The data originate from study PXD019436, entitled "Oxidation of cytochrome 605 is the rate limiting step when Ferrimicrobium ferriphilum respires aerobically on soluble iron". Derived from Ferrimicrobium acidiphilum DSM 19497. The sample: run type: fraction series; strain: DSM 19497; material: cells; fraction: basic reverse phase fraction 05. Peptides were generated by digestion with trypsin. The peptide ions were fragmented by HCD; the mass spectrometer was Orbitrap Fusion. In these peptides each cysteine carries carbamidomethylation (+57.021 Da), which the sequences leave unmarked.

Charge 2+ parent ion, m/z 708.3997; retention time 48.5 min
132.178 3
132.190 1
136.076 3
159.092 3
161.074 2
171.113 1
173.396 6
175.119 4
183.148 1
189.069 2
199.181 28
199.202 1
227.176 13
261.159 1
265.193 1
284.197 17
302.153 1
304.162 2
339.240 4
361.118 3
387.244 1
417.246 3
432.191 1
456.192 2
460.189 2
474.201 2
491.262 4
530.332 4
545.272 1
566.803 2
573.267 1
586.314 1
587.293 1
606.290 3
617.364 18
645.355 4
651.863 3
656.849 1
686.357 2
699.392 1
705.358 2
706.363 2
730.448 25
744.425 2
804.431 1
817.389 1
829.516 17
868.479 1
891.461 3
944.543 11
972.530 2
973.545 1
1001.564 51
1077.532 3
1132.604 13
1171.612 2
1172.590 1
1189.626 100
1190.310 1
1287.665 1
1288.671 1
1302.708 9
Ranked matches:
* ILGMGDVLSLIER	0.99
Modifications: none
Calculated mass: 1414.7854 Da
Matched intensity: 83%
Bonds covered: 12 of 12
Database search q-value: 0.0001
Source protein: Signal recognition particle protein (ffh, A0A0D8FVN2)
Taxon: Ferrimicrobium acidiphilum
Stretches of unproven order: none
Labelled peaks: 1189.63 [y11], 1001.56 [y9], 199.18 [a2], 730.45 [y6], 617.36 [y5], 284.20 [b3], 829.52 [y7], 1132.60 [y10], 227.18 [b2], 944.54 [y8], 1302.71 [y12], 175.12 [y1], 530.33 [y4], 417.25 [y3], 361.12 [internal GMGD], 651.86 [y12++], 189.07 [internal GM], 304.16 [y2], 686.36 [b7], 1171.61 [y11-H2O], 161.07 [internal GM-CO], 566.80 [y10++], 586.31 [y11-H2O++], 1172.59 [y11-NH3], 171.11 [internal LG], 302.15 [internal LGM], 699.39 [prec-H2O++], 587.29 [b6]